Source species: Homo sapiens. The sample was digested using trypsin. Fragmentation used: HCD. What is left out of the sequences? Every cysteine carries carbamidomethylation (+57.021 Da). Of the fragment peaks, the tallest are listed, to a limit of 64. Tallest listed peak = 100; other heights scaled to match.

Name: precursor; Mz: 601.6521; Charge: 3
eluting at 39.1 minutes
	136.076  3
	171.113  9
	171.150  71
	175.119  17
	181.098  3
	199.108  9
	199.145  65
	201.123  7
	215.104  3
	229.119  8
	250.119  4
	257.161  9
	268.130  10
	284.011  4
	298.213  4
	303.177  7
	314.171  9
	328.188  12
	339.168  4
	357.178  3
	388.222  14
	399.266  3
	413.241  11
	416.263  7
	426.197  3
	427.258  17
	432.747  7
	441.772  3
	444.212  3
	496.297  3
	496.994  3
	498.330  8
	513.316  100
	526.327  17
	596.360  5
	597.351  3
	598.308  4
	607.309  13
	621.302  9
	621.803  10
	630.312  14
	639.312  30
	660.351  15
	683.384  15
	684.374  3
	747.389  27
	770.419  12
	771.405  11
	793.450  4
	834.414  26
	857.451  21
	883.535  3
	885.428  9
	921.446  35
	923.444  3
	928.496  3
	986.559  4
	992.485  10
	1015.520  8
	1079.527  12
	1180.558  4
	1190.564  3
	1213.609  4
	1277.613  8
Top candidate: VVVDLPTSASSSM(ox)PLQR (0.99)
Theoretical neutral mass: 1801.9244 Da
Share of listed intensity explained: 83%
Bonds covered: 15 of 16
Source protein: Phakinin (BFSP2, Q13515)
Protein positions: 6-22
Precursor neutral mass: 1801.934 Da
Fragment matches: 171.113 [int. PT-CO], 171.150 [a2], 175.119 [y1], 181.098 [int. PT-H2O], 199.108 [int. PT], 199.145 [b2], 201.123 [int. DL-CO], 215.104 [int. VD], 229.119 [int. DL], 257.161 [y4(2+)], 298.213 [b3], 303.177 [y2], 314.171 [int. VVD], 328.188 [int. VDL], 357.178 [int. PTSA], 413.241 [b4], 416.263 [y3], 427.258 [int. VVDL], 444.212 [int. PTSAS], 498.330 [a5], 513.316 [y4], 526.327 [b5], 607.309 [y12-CH4SO(2+)], 630.312 [y12-H2O(2+)], 639.312 [y12(2+)], 660.351 [y5], 683.384 [y6-CH4SO], 747.389 [y6], 770.419 [y7-CH4SO], 793.450 [b8-H2O], 834.414 [y7], 857.451 [y8-CH4SO], 921.446 [y8], 992.485 [y9], 1015.520 [y10-CH4SO], 1079.527 [y10], 1180.558 [y11], 1277.613 [y12]